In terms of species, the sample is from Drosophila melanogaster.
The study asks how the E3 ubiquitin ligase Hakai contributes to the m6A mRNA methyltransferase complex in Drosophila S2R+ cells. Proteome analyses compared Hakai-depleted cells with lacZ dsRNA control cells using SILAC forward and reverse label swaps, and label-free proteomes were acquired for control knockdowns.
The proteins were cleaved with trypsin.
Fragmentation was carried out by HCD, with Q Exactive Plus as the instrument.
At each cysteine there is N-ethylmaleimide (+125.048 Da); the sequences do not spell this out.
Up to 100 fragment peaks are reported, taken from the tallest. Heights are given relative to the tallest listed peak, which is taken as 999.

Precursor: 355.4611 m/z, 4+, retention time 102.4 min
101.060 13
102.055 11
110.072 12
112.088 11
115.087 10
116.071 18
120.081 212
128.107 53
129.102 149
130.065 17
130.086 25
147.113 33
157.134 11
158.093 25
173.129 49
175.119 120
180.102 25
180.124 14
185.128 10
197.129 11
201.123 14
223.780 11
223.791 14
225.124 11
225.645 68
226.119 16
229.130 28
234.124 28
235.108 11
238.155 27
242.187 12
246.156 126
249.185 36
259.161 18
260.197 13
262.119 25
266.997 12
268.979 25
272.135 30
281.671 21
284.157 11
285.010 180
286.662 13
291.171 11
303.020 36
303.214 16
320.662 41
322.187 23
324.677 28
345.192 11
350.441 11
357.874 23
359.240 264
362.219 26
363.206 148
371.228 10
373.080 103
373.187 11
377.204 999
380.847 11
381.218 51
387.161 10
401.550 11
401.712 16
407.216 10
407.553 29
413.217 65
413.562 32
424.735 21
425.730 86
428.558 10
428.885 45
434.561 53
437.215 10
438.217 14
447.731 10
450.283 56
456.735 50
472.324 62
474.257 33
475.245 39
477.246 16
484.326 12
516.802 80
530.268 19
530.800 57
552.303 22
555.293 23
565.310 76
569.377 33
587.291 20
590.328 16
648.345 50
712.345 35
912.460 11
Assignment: RDDRPLPPLLAR
Posterior probability: 0.99
Modified residues: none
Intensity explained: 43%
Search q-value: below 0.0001
Observed mass: 1417.815 Da
Residues the ladder does not order: R1-D2, R4-P5
Annotation: y1 at 175.119 | y2 at 246.156 | y3 at 359.240 | y3^2+ at 180.124 | y4 at 472.324 | y5 at 569.377 | b2 at 272.135 | b3 at 387.161 | b5^2+ at 320.662 | b6^2+ at 377.204 | b7^2+ at 425.730 | b7^3+ at 284.157 | b8^2+ at 474.257 | b9^2+ at 530.800 | y1-NH3 at 158.093 | y2-NH3 at 229.130 | LA-CO internal at 157.134 | LA internal at 185.128 | imm R-NH3 at 112.088
Likely interfering peptide: IKNFSLM(ox)DFRK/4 at m/z 354.44, with y1 at 147.113 | b2 at 242.187 | y2 at 303.214 | y3 at 450.283 | y4 at 565.310 | b5 at 590.328 | y5 at 712.345 | y7 at 912.460